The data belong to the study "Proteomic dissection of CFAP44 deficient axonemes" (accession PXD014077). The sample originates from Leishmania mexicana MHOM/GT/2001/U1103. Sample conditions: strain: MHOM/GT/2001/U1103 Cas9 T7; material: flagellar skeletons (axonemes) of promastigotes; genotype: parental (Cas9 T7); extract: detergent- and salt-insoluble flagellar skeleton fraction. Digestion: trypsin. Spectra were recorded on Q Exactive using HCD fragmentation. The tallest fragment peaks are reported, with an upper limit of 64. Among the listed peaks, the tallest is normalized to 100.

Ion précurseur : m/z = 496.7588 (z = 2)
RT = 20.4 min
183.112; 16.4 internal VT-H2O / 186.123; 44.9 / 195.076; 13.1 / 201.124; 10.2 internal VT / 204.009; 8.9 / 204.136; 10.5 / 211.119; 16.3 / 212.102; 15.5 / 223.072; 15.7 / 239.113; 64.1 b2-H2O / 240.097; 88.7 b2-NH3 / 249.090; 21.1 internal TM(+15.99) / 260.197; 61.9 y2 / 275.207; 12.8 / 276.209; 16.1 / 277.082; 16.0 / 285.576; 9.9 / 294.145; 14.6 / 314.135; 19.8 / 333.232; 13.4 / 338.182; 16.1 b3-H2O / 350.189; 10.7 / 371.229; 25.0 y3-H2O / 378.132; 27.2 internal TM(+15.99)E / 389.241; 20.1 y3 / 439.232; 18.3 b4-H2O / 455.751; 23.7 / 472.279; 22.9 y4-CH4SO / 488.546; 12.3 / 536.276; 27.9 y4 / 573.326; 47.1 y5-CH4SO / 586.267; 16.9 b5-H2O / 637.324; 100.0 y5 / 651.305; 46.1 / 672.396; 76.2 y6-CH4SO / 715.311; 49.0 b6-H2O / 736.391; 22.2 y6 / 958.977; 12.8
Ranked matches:
1. QQVTM(+15.99)ELK	near certain
Modified residues: oxidation on M5
Molecular formula: C41H73N11O15S
Theoretical neutral mass: 991.5008 Da
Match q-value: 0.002
From protein: Uncharacterized protein (LMXM_19_1160, E9AS67)
Organism: Leishmania mexicana